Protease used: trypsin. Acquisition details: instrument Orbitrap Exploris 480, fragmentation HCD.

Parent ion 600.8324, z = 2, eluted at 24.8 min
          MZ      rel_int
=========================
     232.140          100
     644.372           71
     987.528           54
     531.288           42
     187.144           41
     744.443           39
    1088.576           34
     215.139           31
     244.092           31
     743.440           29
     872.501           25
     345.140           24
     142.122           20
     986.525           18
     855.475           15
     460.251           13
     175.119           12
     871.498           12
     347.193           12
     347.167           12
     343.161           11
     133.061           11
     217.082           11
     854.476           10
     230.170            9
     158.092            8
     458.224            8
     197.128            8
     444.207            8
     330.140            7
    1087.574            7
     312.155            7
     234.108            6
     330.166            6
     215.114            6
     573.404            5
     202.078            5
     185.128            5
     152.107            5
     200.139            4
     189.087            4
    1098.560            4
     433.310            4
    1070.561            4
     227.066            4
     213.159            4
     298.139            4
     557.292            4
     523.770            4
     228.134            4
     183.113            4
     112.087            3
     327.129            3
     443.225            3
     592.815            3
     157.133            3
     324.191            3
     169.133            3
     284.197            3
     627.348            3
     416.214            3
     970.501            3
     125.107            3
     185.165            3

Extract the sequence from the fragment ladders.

The precursor at m/z 600.8324, charge 2+, has a neutral mass of 1199.650 Da.

y-ion ladder, read starting at the C-terminus, from H2O plus a proton (19.018):
y1 175.119: +156.101 = R
y2 232.140: +57.021 = G
y3 347.167: +115.027 = D
y4 460.251: +113.084 = L/I
y5 531.288: +71.037 = A
y6 644.372: +113.084 = L/I
y7 743.440: +99.068 = V
y8 871.498: +128.058 = Q
y9 986.525: +115.027 = D
y10 1087.574: +101.049 = T
From the last y ion to the whole peptide (MH+): 113.08 = L/I

Series: b; read from: N-terminus; start: a proton (1.007):
b2 215.139: +214.132 = possibly L/I + T
b3 330.166: +115.027 = D
b4 458.224: +128.058 = Q
b5 557.292: +99.068 = V

The peptide in the match is ITDQVLALDGR, at 1199.651 Da by calculation. The mass differences alone cannot distinguish L from I.

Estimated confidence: 0.99
Assignments:
mz,ion
232.140,y2
644.372,y6
531.288,y5
187.144,a2
215.139,b2
244.092,int DQ
743.440,y7
345.140,int TDQ
986.525,y9
460.251,y4
175.119,y1
871.498,y8
347.167,y3
343.161,int DQV
217.082,int TD
854.476,y8-NH3
158.092,y1-NH3
458.224,b4
197.128,b2-H2O
444.207,int TDQV
330.140,y3-NH3
1087.574,y10
312.155,b3-H2O
330.166,b3
215.114,y2-NH3
185.128,int LA
200.139,int QV-CO
189.087,int TD-CO
213.159,int VL
557.292,b5
228.134,int QV
112.087,immonium R-NH3
327.129,int TDQ-H2O
443.225,y4-NH3
157.133,int LA-CO
284.197,int VLA
627.348,y6-NH3
185.165,int VL-CO